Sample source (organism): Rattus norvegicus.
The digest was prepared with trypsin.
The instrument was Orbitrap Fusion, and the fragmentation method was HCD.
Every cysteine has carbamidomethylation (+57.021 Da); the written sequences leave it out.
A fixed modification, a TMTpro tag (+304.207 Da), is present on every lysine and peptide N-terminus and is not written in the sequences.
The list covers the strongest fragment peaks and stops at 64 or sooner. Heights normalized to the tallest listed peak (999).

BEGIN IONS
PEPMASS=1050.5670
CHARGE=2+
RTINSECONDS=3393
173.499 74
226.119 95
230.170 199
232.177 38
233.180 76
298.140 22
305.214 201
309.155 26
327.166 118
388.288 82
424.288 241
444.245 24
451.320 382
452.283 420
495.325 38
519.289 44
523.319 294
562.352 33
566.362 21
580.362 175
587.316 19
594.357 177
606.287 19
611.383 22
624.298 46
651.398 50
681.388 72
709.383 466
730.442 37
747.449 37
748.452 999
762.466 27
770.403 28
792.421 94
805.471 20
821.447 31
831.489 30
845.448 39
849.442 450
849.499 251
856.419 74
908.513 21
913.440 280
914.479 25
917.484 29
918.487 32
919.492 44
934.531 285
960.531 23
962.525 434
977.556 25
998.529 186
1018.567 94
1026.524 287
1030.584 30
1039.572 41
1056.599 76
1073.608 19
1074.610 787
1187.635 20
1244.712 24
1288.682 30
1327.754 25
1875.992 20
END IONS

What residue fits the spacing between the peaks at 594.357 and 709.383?
Delta = 115.026; match: aspartate (D) (residue mass 115.027).

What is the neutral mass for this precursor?
2099.119 Da, from (m/z − 1.00728) × 2.

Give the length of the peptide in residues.
Residues: 14.

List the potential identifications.
FAADM[Oxidation]GIPQTPAEK
Conf.: 0.99
Runners-up: -

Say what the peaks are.
748.452 (y4) | 1074.610 (y7) | 709.383 (b4) | 849.442 (b6-CH4SO) | 962.525 (b7-CH4SO) | 452.283 (b1) | 451.320 (y1) | 523.319 (b2) | 1026.524 (b7) | 913.440 (b6) | 849.499 (y5) | 424.288 (a1) | 305.214 (tag ion) | 998.529 (a7) | 594.357 (b3) | 580.362 (y2) | 327.166 (int(PQT)) | 226.119 (int(PQ)) | 1018.567 (parent-CH4SO++) | 792.421 (b5-CH4SO) | 1056.599 (y7-H2O) | 856.419 (b5) | 681.388 (a4) | 651.398 (y3) | 624.298 (int(PQTPAE)) | 495.325 (a2) | 730.442 (y4-H2O) | 562.352 (y2-H2O) | 831.489 (y5-H2O) | 1288.682 (b10-CH4SO) | 309.155 (int(PQT-H2O)) | 977.556 (y6) | 1327.754 (y10-CH4SO) | 1244.712 (y9) | 960.531 (y6-NH3) | 298.140 (int(PAE)) | 566.362 (a3) | 1187.635 (b9-CH4SO)

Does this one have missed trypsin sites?
The peptide contains none.

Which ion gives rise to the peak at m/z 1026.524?
The peak at m/z 1026.524 comes from b7, that is, the first 7 residues (FAADMGI), charge 1+.

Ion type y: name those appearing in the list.
y1, y2, y3, y4, y5, y6, y7 and y9.